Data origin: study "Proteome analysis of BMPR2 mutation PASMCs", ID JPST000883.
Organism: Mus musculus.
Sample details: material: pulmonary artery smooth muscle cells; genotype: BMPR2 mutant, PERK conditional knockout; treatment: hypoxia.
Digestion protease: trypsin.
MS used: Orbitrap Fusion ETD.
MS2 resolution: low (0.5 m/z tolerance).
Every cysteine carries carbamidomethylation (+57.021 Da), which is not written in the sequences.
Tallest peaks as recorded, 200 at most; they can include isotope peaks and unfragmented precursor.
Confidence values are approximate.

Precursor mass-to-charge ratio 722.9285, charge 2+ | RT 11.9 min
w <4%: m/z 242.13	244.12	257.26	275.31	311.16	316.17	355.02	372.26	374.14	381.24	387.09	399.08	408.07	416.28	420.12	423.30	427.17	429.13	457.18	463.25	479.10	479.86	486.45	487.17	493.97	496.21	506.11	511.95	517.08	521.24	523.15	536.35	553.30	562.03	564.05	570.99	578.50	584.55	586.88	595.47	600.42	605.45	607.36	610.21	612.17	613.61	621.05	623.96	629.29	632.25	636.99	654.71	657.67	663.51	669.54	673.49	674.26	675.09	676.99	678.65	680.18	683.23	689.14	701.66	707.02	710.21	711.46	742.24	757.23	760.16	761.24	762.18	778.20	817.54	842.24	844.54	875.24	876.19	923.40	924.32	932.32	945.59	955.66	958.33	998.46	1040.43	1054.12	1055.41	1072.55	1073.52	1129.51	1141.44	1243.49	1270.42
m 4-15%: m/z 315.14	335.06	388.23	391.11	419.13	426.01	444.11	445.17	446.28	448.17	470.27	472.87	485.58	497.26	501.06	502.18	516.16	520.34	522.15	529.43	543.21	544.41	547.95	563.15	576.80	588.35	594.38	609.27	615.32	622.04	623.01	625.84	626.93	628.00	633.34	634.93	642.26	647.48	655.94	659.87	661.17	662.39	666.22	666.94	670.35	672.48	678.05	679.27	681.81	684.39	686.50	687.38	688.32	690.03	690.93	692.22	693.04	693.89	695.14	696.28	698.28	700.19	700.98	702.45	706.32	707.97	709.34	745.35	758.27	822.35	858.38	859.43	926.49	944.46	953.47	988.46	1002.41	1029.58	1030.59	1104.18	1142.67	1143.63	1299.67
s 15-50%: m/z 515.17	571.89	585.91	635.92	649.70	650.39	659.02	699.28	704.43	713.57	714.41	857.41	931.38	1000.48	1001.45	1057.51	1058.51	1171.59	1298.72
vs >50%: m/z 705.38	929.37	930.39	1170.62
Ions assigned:
632.25  b5
929.37  b8
1170.62  b10
585.91  b10^2
1298.72  b11
926.49  y8-18
520.34  y9-18^2 or b9-18^2
529.43  y9^2 or b9^2
1057.51  y9 or b9
713.57  parent-18^2
930.39  b8 iso1
1171.59  b10 iso1
1299.67  b11 iso1
Candidate sequences:
- HIHLMPLSQIKK (about even, 60%)